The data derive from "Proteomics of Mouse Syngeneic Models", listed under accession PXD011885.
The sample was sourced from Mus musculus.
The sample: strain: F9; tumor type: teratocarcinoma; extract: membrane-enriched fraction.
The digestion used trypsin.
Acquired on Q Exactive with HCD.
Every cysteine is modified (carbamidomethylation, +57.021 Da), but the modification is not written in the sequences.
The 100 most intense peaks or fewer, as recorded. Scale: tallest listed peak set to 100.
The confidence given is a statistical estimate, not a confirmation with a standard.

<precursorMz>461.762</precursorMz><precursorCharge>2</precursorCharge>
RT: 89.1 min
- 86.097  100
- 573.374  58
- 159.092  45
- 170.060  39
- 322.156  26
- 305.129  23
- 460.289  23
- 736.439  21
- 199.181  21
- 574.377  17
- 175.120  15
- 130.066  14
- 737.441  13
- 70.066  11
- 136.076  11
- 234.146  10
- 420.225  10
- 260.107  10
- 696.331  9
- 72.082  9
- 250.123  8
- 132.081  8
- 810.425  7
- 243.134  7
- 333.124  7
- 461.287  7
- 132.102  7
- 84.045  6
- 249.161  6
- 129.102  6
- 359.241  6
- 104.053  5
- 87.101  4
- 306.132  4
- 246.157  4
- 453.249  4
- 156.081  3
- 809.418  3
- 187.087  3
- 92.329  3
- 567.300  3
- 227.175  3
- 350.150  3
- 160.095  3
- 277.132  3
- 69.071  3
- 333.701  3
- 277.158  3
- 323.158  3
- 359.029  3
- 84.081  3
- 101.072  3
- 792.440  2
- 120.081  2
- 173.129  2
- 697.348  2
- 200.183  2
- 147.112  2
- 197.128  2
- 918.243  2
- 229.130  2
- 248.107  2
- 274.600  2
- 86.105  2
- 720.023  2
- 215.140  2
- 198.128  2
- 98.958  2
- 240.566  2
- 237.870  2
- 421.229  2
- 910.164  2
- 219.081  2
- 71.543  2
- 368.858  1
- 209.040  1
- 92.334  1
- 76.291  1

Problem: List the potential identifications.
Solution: WYLTLAR
ID confidence: 98%

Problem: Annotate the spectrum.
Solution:
* 86.097 = L/I immonium
* 87.101 = L/I immonium iso1
* 136.076 = Y immonium
* 159.092 = W immonium
* 160.095 = W immonium iso1
* 175.120 = y(1)
* 197.128 = int(LT-H2O)
* 215.140 = int(LT)
* 229.130 = y(2)-NH3
* 246.157 = y(2)
* 249.161 = int(YL-CO)
* 277.158 = int(YL)
* 322.156 = a(2)
* 323.158 = a(2) iso1
* 350.150 = b(2)
* 359.241 = y(3)
* 453.249 = precursor-NH3++
* 573.374 = y(5)
* 574.377 = y(5) iso1
* 736.439 = y(6)
* 737.441 = y(6) iso1